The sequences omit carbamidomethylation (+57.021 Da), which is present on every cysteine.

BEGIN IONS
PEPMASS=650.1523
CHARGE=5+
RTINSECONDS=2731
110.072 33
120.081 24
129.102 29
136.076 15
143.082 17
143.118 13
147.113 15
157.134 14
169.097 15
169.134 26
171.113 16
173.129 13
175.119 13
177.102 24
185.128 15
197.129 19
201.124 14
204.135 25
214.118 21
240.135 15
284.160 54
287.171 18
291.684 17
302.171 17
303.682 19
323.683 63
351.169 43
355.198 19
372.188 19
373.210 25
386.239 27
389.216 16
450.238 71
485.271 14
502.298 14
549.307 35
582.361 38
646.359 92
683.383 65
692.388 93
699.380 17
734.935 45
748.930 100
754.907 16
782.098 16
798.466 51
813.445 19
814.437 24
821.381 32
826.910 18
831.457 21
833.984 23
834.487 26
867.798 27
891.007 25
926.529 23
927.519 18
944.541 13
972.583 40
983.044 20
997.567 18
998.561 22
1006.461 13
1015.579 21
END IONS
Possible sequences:
- INRVTDRNITLSLVANPSHLEAADPVVM(ox)GK (0.99)
Mass error: +1.9 ppm
Intensity explained: 67%
Bonds covered: 15 of 29
Neutral mass: 3245.725 Da
Residues the ladder does not order: I1-D6, R7-N8, I9-S12, P17-S18, H19-E21, A22-D24
Fragment assignments:
  748.930 b13^2
  692.388 b12^2
  646.359 y6
  450.238 y4
  683.383 b12-H2O^2
  323.683 y6^2
  284.160 int TLS-H2O
  798.466 b14^2
  351.169 y3
  582.361 y6-CH4SO
  549.307 y5
  110.072 H immonium
  129.102 y1-H2O
  867.798 b24^3
  386.239 y4-CH4SO
  834.487 b15^2 isotope
  169.134 int PV-CO
  204.135 y2
  891.007 b16^2
  833.984 b15^2
  983.044 b18^2
  372.188 y7-H2O^2
  197.129 int PV
  287.171 y3-CH4SO
  699.380 b6
  143.082 int AA
  291.684 y6-CH4SO^2
  302.171 int TLS
  782.098 b21^3
  171.113 int VA
  147.113 y1
  485.271 b8^2
  201.124 int VT
  173.129 int VT-CO
  143.118 int VA-CO

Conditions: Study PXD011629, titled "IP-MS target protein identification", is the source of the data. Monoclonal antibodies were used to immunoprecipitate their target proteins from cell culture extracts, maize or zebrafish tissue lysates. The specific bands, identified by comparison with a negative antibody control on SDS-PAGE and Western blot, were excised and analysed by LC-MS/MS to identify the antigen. The sample: material: SDS-PAGE gel band of immunoprecipitate; treatment: immunoprecipitation with monoclonal antibody; extract: antibody pull-down, in-gel digest. Digest: trypsin. Fragmentation method: HCD.